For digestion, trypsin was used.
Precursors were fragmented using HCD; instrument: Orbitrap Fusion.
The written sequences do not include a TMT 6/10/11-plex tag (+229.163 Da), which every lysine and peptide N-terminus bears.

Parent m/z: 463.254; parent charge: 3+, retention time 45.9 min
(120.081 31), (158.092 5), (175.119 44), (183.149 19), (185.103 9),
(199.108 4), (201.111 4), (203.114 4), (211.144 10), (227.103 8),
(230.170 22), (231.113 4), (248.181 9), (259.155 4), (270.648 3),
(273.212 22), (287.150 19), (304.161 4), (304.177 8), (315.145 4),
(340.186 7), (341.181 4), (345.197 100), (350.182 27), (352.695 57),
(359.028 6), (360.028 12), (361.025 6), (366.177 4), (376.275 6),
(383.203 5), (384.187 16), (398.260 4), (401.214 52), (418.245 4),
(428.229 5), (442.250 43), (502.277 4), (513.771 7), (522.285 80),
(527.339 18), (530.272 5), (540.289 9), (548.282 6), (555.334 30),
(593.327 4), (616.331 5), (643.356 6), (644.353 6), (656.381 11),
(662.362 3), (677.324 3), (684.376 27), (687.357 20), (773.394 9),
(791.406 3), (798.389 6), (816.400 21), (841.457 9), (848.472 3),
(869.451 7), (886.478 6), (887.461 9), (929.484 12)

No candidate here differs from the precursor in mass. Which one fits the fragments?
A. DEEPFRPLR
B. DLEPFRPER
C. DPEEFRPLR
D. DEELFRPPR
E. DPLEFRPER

DPLEFRPER, option E. Matching the b and y ions to the spectrum gives 3 for A, 8 for B, 4 for C, 3 for D and 10 for E.

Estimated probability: 99%
Explained peaks: 175.119: y1 +R, 304.161: y2 +E, 401.214: y3 +P, 201.111: y3++, 352.695: y5++ +FR, 522.285: y8++ +PLE, 345.197: b1 +D, 442.250: b2 +P, 555.334: b3 +L, 684.376: b4 +E, 158.092: y1-NH3, 383.203: y3-H2O, 384.187: y3-NH3, 540.289: y4-NH3, 270.648: y4-NH3++, 687.357: y5-NH3, 816.400: y6-NH3, 929.484: y7-NH3, 513.771: y8-NH3++, 527.339: a3, 656.381: a4, 183.149: int(PL-CO), 199.108: int(PE-CO), 211.144: int(PL), 227.103: int(PE), 304.177: int(FR), 340.186: int(PLE), 530.272: int(EFRP), 643.356: int(PLEFR), 120.081: Imm-F, 230.170: whole tag